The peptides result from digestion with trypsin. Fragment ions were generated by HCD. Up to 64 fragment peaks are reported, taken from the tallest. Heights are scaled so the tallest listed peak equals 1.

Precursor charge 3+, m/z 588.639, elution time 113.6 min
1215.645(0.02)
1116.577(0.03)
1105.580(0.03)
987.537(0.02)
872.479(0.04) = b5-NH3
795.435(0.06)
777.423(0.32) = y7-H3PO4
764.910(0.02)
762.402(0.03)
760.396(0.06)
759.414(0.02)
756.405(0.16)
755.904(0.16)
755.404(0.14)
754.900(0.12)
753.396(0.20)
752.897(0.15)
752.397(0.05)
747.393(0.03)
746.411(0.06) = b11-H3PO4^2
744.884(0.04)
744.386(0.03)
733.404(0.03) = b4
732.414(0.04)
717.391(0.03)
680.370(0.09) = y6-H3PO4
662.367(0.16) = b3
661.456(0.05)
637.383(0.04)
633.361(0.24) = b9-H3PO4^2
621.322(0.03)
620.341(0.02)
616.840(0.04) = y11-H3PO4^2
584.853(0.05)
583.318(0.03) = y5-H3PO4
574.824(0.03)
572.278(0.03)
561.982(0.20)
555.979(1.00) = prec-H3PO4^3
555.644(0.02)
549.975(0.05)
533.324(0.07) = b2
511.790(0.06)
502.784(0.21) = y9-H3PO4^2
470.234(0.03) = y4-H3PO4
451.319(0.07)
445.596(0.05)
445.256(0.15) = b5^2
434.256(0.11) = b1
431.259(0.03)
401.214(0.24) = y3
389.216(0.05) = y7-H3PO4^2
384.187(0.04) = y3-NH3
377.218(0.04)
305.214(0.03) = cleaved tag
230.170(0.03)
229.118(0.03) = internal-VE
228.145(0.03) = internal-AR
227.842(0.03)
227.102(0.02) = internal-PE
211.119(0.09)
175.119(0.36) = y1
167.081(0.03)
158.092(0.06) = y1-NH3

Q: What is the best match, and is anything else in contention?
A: (tmtpro)-EVEARPPLS(ph)PER 99%

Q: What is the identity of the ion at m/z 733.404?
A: m/z 733.404 is b4: the first 4 residues (EVEA), charge 1+.

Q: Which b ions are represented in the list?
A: b1, b2, b3, b4 and b5.

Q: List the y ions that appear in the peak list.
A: y1 and y3.